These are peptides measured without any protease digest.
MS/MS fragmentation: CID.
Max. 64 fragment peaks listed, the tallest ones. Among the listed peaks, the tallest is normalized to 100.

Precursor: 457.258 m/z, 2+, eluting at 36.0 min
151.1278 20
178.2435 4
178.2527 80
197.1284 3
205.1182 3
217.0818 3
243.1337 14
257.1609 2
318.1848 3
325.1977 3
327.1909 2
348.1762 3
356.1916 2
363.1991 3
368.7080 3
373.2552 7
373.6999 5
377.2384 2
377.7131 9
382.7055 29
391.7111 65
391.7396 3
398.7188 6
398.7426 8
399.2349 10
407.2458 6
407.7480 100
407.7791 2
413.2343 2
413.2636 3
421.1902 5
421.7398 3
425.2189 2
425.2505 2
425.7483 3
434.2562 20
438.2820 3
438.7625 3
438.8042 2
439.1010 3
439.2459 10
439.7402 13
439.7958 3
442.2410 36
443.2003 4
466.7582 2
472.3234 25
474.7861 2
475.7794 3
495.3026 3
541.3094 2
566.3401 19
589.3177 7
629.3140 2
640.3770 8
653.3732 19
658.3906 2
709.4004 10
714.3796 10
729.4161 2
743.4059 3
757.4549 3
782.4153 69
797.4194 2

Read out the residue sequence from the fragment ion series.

Precursor m/z 457.258, charge 2+, neutral mass 912.501 Da.

With a proton (1.007) as the starting point, the b ladder from the N-terminus reads:
b 325.1977: +324.1904 = a stretch that the mass alone does not identify
b 438.2820: +113.0843 = L/I
b 495.3026: +57.0206 = G
b 566.3401: +71.0375 = A
b 653.3732: +87.0331 = S
b 782.4153: +129.0421 = E
Going from the last b ion to the whole peptide (MH+ minus water): 113.08 = L/I

Combined: {324.1904}LGASEL. These steps give only the mass of each gap. I and L are not distinguished.

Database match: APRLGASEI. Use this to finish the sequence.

324.1904: APR, 324.191 by calculation
Its calculated mass is 912.503 Da, and the precursor gives 912.501.

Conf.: secure
Interpreted peaks:
782.4153,b8
391.7111,b8^2
382.7055,b8-18^2
566.3401,b6
653.3732,b7
243.1337,y2-18
589.3177,y6
325.1977,b3
421.7398,y8^2
495.3026,b5
348.1762,y3
318.1848,b7-18^2
438.2820,b4
327.1909,b7^2